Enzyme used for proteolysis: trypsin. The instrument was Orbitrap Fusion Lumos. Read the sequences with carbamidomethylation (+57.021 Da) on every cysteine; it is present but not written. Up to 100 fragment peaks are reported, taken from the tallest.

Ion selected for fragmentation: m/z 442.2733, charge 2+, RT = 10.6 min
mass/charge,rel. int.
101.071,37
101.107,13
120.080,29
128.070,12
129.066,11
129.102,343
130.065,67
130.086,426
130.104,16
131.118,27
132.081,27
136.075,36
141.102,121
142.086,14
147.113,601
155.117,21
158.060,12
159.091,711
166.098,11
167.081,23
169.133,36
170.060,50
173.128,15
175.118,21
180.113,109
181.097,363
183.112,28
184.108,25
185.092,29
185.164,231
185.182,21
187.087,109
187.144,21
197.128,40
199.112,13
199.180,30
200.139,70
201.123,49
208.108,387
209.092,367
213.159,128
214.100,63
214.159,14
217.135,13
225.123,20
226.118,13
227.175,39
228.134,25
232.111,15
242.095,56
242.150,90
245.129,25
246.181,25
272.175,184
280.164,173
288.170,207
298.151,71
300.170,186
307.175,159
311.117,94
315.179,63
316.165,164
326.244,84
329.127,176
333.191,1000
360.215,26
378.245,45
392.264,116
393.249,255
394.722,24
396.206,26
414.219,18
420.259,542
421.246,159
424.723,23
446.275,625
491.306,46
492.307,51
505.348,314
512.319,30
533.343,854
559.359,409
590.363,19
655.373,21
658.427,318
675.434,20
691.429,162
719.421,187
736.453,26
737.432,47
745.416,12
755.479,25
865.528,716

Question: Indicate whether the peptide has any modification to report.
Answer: No reportable modification.

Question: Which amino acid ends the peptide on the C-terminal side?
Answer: K, lysine.

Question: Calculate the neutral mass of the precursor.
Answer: By the relation M = (m/z − 1.00728) × 2, M is 882.532 Da.

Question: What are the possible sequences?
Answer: QPVILWK
Estimated confidence: 99%

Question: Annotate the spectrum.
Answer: 333.191: y2+; 533.343: b5-H2O+; 159.091: Imm-W; 446.275: y3+; 147.113: y1+; 420.259: b4-H2O+; 130.086: y1-NH3+; 559.359: y4+; 208.108: b2-H2O+; 209.092: b2-NH3+; 129.102: y1-H2O+; 658.427: y5+; 185.164: VI-CO internal; 719.421: b6-H2O+; 300.170: LW internal; 272.175: LW-CO internal; 316.165: y2-NH3+; 421.246: b4-NH3+; 307.175: b3-H2O+; 213.159: VI internal; 326.244: VIL internal; 315.179: y2-H2O+; 737.432: b6+; 378.245: y6++; 197.128: PV internal; 227.175: IL internal; 101.071: a1+; 169.133: PV-CO internal; 199.180: IL-CO internal; 512.319: VILW internal; 755.479: y6+; 130.104: y1-H2O+ iso1; 101.107: Imm-K; 226.118: b2+

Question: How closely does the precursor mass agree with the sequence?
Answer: Using the theoretical m/z of 442.2736, one obtains an error of -0.8 ppm.

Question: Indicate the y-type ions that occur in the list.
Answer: y1, y2, y3, y4, y5 and y6.

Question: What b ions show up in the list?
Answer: b2 and b6.

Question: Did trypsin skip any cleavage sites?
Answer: No.